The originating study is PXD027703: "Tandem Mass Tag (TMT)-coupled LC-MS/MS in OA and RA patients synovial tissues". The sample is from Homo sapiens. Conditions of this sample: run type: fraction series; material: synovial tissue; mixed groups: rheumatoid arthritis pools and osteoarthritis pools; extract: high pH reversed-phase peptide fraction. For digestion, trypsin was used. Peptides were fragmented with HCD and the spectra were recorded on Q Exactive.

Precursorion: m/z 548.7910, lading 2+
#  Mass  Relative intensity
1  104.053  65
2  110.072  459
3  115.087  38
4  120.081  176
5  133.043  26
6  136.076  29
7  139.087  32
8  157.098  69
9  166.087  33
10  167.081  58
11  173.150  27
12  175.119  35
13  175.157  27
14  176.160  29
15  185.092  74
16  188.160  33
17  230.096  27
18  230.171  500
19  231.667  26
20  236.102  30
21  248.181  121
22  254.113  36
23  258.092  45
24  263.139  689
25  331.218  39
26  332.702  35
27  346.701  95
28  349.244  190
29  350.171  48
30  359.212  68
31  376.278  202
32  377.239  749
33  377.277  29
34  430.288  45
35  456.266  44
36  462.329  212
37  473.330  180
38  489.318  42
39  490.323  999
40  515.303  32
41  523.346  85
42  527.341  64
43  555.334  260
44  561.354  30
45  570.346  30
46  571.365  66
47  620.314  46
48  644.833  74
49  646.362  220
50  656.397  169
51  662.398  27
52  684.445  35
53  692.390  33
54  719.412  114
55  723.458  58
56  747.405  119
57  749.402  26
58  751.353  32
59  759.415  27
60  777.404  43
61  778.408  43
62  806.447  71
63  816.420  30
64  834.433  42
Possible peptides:
1. [TMT6plex]-FIPC[Carbamidomethyl]SPF (prob. 95%)
Elemental formula: C50[13C]4H78N9[15N]O12S
Calculated mass: 1095.5626 Da
Cleavages seen: 5 of 6
Protein match: Dihydropyrimidinase-related protein 3 (DPYSL3, Q14195)
Peptide ends: one end was not made by the enzyme
Order not shown by the fragments: P3-C4
Ion assignments: 120.081 [imm F] | 133.043 [imm C(cam)] | 157.098 [int. SP-CO] | 166.087 [y1] | 167.081 [int. SP-H2O] | 185.092 [int. SP] | 230.096 [int. PC[Carbamidomethyl]-CO] | 230.171 [tag ion] | 258.092 [int. PC[Carbamidomethyl]] | 263.139 [y2] | 349.244 [a1] | 350.171 [y3] | 377.239 [b1] | 462.329 [a2] | 490.323 [b2] | 719.412 [a4] | 747.405 [b4] | 806.447 [a5] | 816.420 [b5-H2O] | 834.433 [b5]